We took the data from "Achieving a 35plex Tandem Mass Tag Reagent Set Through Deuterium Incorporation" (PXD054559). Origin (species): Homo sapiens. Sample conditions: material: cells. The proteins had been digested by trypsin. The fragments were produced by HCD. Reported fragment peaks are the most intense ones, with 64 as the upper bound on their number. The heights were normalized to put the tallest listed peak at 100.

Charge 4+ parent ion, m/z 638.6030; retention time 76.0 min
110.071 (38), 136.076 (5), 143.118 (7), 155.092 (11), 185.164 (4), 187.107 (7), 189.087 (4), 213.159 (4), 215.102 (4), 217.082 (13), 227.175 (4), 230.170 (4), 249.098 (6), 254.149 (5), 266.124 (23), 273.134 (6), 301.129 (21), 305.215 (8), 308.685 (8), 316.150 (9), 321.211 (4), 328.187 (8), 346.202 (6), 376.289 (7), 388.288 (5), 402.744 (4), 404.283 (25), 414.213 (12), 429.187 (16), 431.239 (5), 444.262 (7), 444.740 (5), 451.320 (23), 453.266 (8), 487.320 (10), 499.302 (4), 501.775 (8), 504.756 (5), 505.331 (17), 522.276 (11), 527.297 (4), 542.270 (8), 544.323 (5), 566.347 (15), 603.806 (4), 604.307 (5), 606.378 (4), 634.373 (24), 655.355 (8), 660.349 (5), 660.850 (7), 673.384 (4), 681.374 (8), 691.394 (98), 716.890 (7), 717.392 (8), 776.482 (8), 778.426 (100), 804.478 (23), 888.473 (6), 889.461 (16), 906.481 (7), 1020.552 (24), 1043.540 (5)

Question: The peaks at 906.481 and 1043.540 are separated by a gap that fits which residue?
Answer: Difference 137.059, in line with histidine (H) (residue mass 137.059).

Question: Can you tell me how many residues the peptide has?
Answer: Its length is 17 residues.

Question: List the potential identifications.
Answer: [TMTpro]-VTEGLTDVILYHQPDDK[TMTpro]
Conf.: very strong
Other candidates: n/a

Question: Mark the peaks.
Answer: [(778.426, "y4"), (691.394, "b4"), (110.071, "immonium H"), (404.283, "b1"), (1020.552, "b7"), (634.373, "b3"), (804.478, "b5"), (266.124, "int HQ"), (451.320, "y1"), (301.129, "int YH"), (505.331, "b2"), (889.461, "y5-17"), (429.187, "int YHQ"), (566.347, "y2"), (217.082, "int TD"), (414.213, "int LYH"), (522.276, "y6(2+)"), (487.320, "b2-18"), (316.150, "int TDV"), (776.482, "a5"), (681.374, "y3"), (717.392, "y9(2+) 13C"), (305.215, "tag ion"), (328.187, "int DVI"), (542.270, "int LYHQ"), (187.107, "int DV-28"), (906.481, "y5"), (376.289, "a1"), (660.850, "y8(2+) 13C"), (716.890, "y9(2+)"), (888.473, "y5-18"), (273.134, "int YH-28"), (1043.540, "y6"), (604.307, "y7(2+) 13C"), (660.349, "y8(2+)"), (136.076, "immonium Y"), (444.740, "y5-18(2+)"), (673.384, "b4-18"), (185.164, "int VI-28"), (215.102, "int DV"), (603.806, "y7(2+)"), (189.087, "int TD-28"), (213.159, "int VI"), (527.297, "int ILYH"), (227.175, "int IL"), (606.378, "a3")]